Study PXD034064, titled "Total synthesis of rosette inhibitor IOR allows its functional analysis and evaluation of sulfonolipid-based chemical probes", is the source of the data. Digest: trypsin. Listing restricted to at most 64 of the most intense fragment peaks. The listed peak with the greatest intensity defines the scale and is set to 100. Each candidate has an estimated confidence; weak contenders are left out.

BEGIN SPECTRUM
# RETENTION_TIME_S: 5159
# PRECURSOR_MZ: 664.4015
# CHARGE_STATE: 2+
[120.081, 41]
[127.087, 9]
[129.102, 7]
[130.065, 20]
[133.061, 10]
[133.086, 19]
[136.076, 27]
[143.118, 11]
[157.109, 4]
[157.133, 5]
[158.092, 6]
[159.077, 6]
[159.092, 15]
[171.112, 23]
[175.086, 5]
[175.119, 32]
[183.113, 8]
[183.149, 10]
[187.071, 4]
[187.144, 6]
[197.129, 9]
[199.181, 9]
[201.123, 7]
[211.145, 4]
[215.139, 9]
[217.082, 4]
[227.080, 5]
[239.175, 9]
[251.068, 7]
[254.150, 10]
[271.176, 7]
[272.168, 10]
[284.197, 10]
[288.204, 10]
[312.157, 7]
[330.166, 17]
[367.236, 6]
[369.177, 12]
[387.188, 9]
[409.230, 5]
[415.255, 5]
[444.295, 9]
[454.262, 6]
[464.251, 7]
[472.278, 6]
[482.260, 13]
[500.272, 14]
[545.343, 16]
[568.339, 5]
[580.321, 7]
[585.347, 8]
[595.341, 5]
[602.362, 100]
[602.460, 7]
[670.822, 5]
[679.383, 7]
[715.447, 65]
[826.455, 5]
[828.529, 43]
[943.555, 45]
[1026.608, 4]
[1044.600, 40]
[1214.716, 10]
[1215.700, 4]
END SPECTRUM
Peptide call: LGLTDLIGTGVLR
How sure: 99%
Mods: none | Monoisotopic mass: 1326.7871 Da | Error: +1.0 ppm | Taxon: Salpingoeca rosetta
Marked peaks:
175.119 → y1
288.204 → y2
444.295 → y4
545.343 → y5
602.362 → y6
715.447 → y7
828.529 → y8
943.555 → y9
472.278 → y9 2+
1044.600 → y10
1214.716 → y12
171.112 → b2
284.197 → b3
500.272 → b5
157.109 → y1-H2O
158.092 → y1-NH3
271.176 → y2-NH3
1026.608 → y10-H2O
367.236 → b4-H2O
482.260 → b5-H2O
595.341 → b6-H2O
143.118 → a2
159.077 → internal-GT
187.144 → internal-LT-CO
197.129 → internal-LT-H2O
215.139 → internal-LT
217.082 → internal-TD
312.157 → internal-LTD-H2O
330.166 → internal-LTD
387.188 → internal-GLTD